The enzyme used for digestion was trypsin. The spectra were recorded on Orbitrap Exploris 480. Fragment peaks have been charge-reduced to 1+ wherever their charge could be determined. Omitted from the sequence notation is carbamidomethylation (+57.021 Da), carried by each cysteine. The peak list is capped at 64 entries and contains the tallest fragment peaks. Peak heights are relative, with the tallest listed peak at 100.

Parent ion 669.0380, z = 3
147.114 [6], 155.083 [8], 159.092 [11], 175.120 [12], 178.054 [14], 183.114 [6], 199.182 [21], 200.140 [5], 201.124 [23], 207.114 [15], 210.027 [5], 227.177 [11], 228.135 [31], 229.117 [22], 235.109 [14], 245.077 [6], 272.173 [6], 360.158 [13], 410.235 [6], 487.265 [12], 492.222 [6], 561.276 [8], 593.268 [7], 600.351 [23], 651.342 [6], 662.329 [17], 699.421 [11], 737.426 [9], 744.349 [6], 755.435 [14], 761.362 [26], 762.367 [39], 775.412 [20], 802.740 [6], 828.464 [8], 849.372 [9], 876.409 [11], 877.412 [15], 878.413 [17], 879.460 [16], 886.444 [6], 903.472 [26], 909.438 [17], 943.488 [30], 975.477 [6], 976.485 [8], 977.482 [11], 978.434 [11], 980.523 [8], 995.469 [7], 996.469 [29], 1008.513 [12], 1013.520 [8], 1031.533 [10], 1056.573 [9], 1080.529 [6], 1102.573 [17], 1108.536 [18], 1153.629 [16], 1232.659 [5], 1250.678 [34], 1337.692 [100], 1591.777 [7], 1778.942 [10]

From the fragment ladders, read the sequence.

Precursor (3+) at m/z 669.0380: neutral mass 2004.092 Da.

y ions in order from the C-terminus, measured from water plus a proton (19.018):
y1 175.120: +156.102 = R
y2 272.173: +97.053 = P
y4 487.265: +215.092 = possibly N + T, or Q + S
y5 600.351: +113.086 = L/I
y6 699.421: +99.070 = V
y7 828.464: +129.043 = E
y8 943.488: +115.024 = D
y9 1056.573: +113.085 = L/I
y10 1153.629: +97.056 = P
y11 1250.678: +97.049 = P
y 1778.942: +528.264 = a gap that this step does not resolve
MH+ exceeds the last y ion by 226.16, corresponding to maybe L/I + L/I

From the N-terminus, the b series, with one proton (1.007) as its origin:
b2 227.177: +226.170 = maybe L/I + L/I
b 755.435: +528.258 = a gap that this step does not resolve

Sequence with mass gaps: [226.170][528.258]PPLDEVL[215.092]PR. Any L could be I.

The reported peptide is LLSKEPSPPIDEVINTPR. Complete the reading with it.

226.170 Da is LL, whose residues add up to 226.168.
528.258 Da is SKEPS, whose residues add up to 528.254.
215.092 Da is NT, whose residues add up to 215.091.
Total: 2004.089 Da calculated, 2004.092 Da from the precursor.

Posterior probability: 99%
Fragment annotation: y1 = 175.120 | y2 = 272.173 | y4 = 487.265 | y5 = 600.351 | y6 = 699.421 | y7 = 828.464 | y8 = 943.488 | y9 = 1056.573 | y10 = 1153.629 | y11 = 1250.678 | y16 = 1778.942 | b2 = 227.177 | b7 = 755.435 | y11-H2O = 1232.659 | b7-H2O = 737.426 | a2 = 199.182 | int PPIDEV = 651.342